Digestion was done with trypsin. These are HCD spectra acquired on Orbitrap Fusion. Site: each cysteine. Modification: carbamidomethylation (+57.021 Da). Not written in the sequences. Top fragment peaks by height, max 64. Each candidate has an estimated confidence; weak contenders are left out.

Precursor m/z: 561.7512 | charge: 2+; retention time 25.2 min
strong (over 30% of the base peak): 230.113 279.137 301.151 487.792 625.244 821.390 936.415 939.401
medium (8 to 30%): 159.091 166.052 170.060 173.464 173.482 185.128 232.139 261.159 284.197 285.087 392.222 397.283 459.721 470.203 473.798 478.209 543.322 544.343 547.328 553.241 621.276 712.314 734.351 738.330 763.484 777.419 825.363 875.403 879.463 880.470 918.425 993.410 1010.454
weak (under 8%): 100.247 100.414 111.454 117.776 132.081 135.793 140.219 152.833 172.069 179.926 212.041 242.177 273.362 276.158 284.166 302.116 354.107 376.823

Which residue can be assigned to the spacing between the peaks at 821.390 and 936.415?
A difference of 115.025 is observed; it matches aspartate (D), residue mass 115.027.

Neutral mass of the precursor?
The neutral mass is 1121.488 Da, from (m/z − 1.00728) × 2.

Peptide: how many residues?
Length: 9 residues.

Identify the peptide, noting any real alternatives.
WDSLSEEEK
Probability: 0.99

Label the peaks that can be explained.
- 821.390: y7+
- 936.415: y8+
- 621.276: y5+
- 553.241: p-NH3++
- 159.091: imm(W)
- 734.351: y6+
- 276.158: y2+
- 302.116: b2+

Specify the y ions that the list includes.
y2, y5, y6, y7 and y8.

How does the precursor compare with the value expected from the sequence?
Theory gives m/z 561.7511; the error is then +0.1 ppm.